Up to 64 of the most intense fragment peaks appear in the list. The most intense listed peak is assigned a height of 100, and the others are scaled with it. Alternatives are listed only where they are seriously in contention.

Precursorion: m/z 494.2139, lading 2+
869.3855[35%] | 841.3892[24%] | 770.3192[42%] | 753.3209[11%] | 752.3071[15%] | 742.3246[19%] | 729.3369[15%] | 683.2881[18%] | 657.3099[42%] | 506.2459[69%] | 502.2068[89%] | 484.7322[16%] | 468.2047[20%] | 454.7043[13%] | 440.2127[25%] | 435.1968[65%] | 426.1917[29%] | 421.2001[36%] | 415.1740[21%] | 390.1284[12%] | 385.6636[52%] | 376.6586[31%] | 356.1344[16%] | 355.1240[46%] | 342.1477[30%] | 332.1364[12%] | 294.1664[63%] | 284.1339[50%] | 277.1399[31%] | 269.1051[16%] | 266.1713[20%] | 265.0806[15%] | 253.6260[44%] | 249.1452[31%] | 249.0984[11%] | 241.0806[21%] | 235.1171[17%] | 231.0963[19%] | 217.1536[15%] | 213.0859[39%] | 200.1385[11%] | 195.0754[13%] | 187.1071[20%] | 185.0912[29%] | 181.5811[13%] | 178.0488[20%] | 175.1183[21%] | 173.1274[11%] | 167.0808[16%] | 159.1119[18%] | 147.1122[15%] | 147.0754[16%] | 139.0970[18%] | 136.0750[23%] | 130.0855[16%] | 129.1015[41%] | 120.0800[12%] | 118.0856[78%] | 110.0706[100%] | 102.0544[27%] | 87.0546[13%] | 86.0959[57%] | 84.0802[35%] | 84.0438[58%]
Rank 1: EENLSMHQ 99%
PTMs: none
Elemental formula: C39H62N12O16S
Calculated monoisotopic mass: 986.4127 Da
Precursor mass error: +0.5 ppm
Backbone bonds with an ion: 5 of 7
Residues whose order the peaks leave open: N3-L4
Annotated peaks: y1 (147.0754) | y2 (284.1339) | y3 (415.1740) | y4 (502.2068) | y6 (729.3369) | b2-H2O (241.0806) | b3-H2O (355.1240) | b4-H2O (468.2047) | a1 (102.0544) | a2 (231.0963) | internal SMH (356.1344) | imm(E-H2O) (84.0438) | imm(L/I) (86.0959) | imm(N) (87.0546) | imm(H) (110.0706)

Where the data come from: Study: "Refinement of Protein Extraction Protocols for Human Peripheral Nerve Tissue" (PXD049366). The origin of the sample is Homo sapiens. Recorded for this sample: material: sural nerve tissue, fresh frozen; extract: RIPA buffer then 8 M urea, Bullet Blender; dose: 10000 µg tissue. The peptides result from digestion with trypsin. Acquired on Orbitrap Eclipse with HCD.